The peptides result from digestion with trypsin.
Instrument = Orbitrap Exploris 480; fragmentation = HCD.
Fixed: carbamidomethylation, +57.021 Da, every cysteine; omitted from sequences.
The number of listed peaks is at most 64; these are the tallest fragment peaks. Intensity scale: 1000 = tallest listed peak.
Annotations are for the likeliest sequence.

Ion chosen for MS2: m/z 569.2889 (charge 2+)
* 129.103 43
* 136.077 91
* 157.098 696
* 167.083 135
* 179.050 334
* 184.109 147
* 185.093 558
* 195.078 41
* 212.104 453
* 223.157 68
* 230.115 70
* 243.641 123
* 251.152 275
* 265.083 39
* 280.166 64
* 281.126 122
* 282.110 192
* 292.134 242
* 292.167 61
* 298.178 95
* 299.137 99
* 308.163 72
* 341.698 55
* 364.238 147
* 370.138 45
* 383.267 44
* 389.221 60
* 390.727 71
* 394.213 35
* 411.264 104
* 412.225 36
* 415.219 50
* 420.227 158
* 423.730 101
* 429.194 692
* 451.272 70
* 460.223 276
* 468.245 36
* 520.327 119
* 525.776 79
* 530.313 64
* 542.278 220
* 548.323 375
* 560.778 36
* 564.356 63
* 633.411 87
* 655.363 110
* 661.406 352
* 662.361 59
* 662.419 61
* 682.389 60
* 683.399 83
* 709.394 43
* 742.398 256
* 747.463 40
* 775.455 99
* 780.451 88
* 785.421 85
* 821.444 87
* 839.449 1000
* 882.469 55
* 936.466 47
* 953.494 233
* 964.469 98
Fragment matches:
157.098 → a2
167.083 → b2-H2O
179.050 → y1
184.109 → int(PN-CO)
185.093 → b2
212.104 → int(PN)
223.157 → int(LH-CO)
251.152 → int(LH)
280.166 → int(PSL-H2O)
281.126 → b3-H2O
282.110 → b3-NH3
292.134 → y2
298.178 → int(PSL)
299.137 → b3
364.238 → int(LLH)
411.264 → int(PSLL)
412.225 → int(NPSL)
415.219 → b8-NH3²⁺
420.227 → y7²⁺
423.730 → b8²⁺
429.194 → y3
451.272 → int(SLLH)
468.245 → y8-H2O²⁺
525.776 → y9²⁺
542.278 → y4
548.323 → int(PSLLH)
560.778 → precursor-NH3²⁺
655.363 → y5
661.406 → int(PSLLHL)
709.394 → b7
742.398 → y6
821.444 → y7-H2O
839.449 → y7
936.466 → y8-NH3
953.494 → y8
ID: SPNPSLLHLC (very strong, 99%)
Precursor mass error: -1.4 ppm
Cleavages seen: 9 of 9
Order not fixed by the main ion series: none